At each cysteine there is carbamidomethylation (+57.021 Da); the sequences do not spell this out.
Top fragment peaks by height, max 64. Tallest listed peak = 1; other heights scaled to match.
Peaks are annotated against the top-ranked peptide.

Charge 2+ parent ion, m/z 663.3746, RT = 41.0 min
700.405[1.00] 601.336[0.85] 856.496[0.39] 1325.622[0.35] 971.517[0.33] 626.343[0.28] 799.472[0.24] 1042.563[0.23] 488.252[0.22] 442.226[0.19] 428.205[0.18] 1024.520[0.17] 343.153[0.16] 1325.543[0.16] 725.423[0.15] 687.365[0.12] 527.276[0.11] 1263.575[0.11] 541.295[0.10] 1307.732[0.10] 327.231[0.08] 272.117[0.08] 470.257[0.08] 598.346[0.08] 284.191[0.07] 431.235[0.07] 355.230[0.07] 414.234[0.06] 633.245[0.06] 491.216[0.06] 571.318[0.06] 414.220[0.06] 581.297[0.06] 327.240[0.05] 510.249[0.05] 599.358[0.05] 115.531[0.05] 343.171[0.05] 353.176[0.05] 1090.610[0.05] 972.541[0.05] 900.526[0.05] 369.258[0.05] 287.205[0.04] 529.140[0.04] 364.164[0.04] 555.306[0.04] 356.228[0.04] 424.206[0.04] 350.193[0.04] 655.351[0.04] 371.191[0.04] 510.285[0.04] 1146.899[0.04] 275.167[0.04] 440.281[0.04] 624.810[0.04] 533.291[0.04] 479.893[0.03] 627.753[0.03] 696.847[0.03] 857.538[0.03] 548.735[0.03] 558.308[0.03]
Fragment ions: [(431.235, "y4"), (488.252, "y5"), (601.336, "y6"), (700.405, "y7"), (799.472, "y8"), (856.496, "y9"), (971.517, "y10"), (1042.563, "y11"), (571.318, "y12++"), (284.191, "b3"), (355.230, "b4"), (470.257, "b5"), (527.276, "b6"), (626.343, "b7"), (725.423, "b8"), (343.171, "y3-NH3"), (598.346, "a7"), (371.191, "internal-DGVV")]
Possible peptides: {"ALVADGVVIGANAR": "99%"}
Elemental formula: C57H100N18O18
Theoretical neutral mass: 1324.7463 Da
Mass error: -8.8 ppm
Explained intensity: 57%
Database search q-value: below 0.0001
Stretches of unproven order: A1-L2, A11-R14

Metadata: Digest: trypsin.